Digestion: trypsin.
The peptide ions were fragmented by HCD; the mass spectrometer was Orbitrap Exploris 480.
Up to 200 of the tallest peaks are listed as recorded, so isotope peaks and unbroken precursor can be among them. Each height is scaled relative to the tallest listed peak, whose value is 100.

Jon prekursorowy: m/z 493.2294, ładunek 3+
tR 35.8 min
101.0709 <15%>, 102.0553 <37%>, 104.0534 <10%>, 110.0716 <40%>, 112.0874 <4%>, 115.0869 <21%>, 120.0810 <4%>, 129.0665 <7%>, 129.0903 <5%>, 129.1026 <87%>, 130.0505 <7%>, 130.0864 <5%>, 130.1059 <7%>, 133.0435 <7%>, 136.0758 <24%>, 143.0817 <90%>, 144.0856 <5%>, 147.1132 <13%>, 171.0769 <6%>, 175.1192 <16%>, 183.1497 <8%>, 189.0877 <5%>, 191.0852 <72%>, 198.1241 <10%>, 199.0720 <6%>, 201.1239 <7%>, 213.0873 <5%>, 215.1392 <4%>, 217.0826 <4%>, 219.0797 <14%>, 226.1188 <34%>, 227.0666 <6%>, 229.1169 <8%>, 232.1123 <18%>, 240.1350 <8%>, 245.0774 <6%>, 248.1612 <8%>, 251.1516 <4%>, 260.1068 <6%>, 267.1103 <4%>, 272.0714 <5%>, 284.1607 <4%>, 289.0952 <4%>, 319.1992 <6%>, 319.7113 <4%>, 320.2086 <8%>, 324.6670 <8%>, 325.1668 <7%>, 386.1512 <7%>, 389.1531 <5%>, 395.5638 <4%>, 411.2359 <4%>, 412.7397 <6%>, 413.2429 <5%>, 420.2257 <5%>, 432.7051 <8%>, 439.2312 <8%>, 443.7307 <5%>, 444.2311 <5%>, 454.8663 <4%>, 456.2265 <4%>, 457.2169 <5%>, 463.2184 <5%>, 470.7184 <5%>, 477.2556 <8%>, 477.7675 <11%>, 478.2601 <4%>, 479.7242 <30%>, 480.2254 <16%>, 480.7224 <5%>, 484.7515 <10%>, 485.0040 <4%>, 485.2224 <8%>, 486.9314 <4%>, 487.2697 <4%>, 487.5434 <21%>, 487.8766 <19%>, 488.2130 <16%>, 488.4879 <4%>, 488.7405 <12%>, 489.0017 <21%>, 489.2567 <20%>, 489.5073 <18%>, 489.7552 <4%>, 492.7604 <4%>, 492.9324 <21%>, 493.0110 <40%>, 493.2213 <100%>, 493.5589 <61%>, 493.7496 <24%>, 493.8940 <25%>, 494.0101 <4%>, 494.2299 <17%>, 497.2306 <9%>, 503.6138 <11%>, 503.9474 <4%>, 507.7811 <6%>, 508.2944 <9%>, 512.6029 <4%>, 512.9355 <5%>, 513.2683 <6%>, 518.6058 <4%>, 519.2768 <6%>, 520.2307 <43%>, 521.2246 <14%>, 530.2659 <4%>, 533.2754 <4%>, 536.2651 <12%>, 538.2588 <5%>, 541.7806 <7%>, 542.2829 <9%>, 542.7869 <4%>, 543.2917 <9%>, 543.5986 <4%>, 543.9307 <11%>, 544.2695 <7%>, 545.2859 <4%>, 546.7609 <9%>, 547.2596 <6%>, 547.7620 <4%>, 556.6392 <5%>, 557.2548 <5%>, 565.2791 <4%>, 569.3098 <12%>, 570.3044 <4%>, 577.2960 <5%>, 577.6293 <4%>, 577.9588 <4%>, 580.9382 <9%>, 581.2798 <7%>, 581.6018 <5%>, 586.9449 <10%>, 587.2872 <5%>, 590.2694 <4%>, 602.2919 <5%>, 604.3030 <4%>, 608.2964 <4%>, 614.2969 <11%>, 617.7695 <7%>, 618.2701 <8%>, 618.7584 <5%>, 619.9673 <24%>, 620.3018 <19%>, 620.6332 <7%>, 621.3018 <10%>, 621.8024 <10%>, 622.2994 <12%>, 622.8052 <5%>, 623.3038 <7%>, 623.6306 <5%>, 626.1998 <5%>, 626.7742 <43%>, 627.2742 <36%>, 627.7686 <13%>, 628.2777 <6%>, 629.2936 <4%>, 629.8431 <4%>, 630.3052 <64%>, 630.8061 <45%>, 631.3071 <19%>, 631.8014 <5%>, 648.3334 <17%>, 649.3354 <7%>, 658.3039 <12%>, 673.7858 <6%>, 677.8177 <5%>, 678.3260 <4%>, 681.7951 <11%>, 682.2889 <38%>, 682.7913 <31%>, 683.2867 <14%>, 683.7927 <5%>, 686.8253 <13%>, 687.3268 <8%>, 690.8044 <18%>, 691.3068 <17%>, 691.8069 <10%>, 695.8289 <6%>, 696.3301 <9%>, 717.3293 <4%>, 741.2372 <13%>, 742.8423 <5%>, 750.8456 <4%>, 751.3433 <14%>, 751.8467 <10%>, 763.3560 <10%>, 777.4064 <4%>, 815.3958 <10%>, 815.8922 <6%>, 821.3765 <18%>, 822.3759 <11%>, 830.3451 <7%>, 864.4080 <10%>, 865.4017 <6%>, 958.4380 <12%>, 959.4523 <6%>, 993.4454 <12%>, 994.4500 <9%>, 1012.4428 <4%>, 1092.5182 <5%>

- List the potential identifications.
  SMSTIHYN(+0.98)SHATK (prob. 0.95)

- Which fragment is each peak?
  104.0534  M immonium
110.0716  H immonium
129.1026  y1-H2O
130.0864  y1-NH3
130.1059  y1-H2O 13C
136.0758  Y immonium
147.1132  y1
191.0852  a2
219.0797  b2
248.1612  y2
319.1992  y3
389.1531  b4-H2O
439.2312  y4-NH3
470.7184  y8-H2O²⁺
479.7242  y8²⁺
480.2254  y8²⁺ 13C
480.7224  y8²⁺ 13C2
536.2651  y9²⁺
543.2917  y5
630.3052  y11²⁺
630.8061  y11²⁺ 13C
631.3071  y11²⁺ 13C2
686.8253  y12-H2O²⁺
687.3268  y12-H2O²⁺ 13C
695.8289  y12²⁺
696.3301  y12²⁺ 13C
821.3765  y7
822.3759  y7 13C
958.4380  y8

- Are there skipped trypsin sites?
  Count: 0.

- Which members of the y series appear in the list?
  y1, y2, y3, y5, y7, y8, y9, y11 and y12.

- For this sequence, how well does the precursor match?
  The m/z calculates to 493.2295, so the error is -0.2 ppm.